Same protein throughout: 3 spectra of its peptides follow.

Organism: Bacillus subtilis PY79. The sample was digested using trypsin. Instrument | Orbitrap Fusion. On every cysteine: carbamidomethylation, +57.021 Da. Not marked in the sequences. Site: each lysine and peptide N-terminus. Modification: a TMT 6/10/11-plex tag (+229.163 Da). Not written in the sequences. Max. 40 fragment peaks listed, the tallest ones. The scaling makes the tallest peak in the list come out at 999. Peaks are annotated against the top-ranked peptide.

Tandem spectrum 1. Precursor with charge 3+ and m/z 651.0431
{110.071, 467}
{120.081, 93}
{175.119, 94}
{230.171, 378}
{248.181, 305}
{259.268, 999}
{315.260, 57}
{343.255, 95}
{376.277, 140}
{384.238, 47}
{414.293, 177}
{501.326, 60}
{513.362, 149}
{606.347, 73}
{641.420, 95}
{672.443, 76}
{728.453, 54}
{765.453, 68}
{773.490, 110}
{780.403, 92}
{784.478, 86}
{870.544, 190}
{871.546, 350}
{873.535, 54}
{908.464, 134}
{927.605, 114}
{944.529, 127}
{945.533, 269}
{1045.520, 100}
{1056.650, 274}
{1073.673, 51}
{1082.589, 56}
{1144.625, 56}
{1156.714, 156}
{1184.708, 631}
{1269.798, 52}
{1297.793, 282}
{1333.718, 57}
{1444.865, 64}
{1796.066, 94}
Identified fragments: y1 at 175.12; y6 at 672.44; y7 at 773.49; y8 at 870.54; b1 at 343.26; b2 at 414.29; b3 at 513.36; b4 at 641.42; b5 at 728.45; b7 at 944.53; a1 at 315.26; H immonium at 110.07; tag ion at 230.17
Peptide matches:
* LAVQSTDHPTALVLTR, 0.99

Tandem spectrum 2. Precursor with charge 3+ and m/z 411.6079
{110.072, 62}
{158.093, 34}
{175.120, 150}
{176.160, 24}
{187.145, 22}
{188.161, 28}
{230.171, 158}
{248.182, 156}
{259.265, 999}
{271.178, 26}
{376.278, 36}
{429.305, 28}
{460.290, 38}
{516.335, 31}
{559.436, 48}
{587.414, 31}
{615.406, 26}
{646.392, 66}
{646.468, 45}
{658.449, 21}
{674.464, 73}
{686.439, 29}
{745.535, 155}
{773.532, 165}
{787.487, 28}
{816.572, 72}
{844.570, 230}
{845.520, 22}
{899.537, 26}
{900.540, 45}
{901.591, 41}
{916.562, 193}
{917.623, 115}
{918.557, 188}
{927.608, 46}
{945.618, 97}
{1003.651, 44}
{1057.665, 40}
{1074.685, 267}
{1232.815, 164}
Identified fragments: y1 at 175.12; y4 at 460.29; y6 at 646.39; b2 at 674.46; b3 at 773.53; b4 at 844.57; b5 at 945.62; y1-NH3 at 158.09; y2-NH3 at 271.18; b5-H2O at 927.61; a1 at 559.44; a2 at 646.47; a3 at 745.54; a4 at 816.57; a5 at 917.62; precursor at 1232.82; tag ion at 230.17
Peptide matches:
* KSVATIR, 0.99

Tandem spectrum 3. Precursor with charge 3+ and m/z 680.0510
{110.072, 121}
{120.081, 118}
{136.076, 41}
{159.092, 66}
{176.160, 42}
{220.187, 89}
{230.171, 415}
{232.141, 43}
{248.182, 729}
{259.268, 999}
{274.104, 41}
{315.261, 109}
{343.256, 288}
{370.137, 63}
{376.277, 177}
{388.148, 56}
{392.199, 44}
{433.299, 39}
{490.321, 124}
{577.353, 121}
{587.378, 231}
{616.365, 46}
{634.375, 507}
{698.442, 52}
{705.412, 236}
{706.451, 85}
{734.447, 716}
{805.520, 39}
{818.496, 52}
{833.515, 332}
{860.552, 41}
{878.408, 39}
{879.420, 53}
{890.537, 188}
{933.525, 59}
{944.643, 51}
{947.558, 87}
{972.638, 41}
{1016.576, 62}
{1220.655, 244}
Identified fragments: y1 at 376.28; y2 at 490.32; y3 at 577.35; y4 at 634.38; y5 at 705.41; y6 at 818.50; y7 at 933.53; b1 at 343.26; b3 at 587.38; b4 at 734.45; b5 at 833.52; b6 at 890.54; b7 at 947.56; b10 at 1220.66; y4-H2O at 616.37; b8-H2O at 1016.58; a1 at 315.26; a4 at 706.45; a5 at 805.52; SAD internal at 274.10; PFF internal at 392.20; F immonium at 120.08; tag ion at 230.17
Peptide matches:
* IPFFVGGSADLAGSNK, 0.99

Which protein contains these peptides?
Transketolase (tkt, P45694).

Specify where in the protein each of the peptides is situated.
KSVATIR (7-13), IPFFVGGSADLAGSNK (371-386), LAVQSTDHPTALVLTR (505-520).

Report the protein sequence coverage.
The protein has 667 residues and they cover 39 of them (6%).